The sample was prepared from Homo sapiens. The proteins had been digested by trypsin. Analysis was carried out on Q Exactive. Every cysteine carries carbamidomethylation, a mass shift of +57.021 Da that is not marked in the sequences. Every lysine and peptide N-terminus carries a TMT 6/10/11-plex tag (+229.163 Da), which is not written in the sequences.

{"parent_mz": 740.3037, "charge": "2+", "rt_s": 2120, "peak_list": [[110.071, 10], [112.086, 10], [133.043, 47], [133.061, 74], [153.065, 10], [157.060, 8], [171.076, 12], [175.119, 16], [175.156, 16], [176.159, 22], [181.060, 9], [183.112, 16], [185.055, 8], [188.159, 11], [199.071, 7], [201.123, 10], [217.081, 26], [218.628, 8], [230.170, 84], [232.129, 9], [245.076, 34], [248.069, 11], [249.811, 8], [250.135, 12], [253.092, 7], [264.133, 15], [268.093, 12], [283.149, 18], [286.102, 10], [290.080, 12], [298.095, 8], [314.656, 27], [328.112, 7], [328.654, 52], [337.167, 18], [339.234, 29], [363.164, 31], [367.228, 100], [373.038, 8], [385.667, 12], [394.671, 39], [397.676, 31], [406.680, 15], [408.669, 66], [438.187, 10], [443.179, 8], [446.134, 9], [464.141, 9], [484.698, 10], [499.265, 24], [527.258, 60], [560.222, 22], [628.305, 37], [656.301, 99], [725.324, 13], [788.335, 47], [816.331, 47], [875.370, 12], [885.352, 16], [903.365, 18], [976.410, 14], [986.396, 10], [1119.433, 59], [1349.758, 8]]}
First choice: HCECSTDEVN, probability 0.99
Chemical formula: C54[13C]4H91N16[15N]O24S2
Theoretical neutral mass: 1478.5969 Da
Mass error: -2.7 ppm
Explained intensity: 60%
Bond coverage: 8 of 9
Protein's organism: Homo sapiens
Precursor neutral mass: 1478.593 Da
Peptide ends: one end was not made by the enzyme
Residues whose order the peaks leave open: T6-D7
Labelled peaks: 133.06 -> y_1 | 232.13 -> y_2 | 367.23 -> b_1 | 527.26 -> b_2 | 656.30 -> b_3 | 816.33 -> b_4 | 903.37 -> b_5 | 1119.43 -> b_7 | 560.22 -> b_7^2 | 885.35 -> b_5-18 | 443.18 -> b_5-18^2 | 986.40 -> b_6-18 | 339.23 -> a_1 | 499.27 -> a_2 | 628.31 -> a_3 | 788.34 -> a_4 | 875.37 -> a_5 | 199.07 -> TD-18 internal | 217.08 -> TD internal | 245.08 -> DE internal | 248.07 -> CS internal | 290.08 -> CE internal | 464.14 -> CSTD internal | 110.07 -> imm H | 133.04 -> imm C(cam) | 230.17 -> whole tag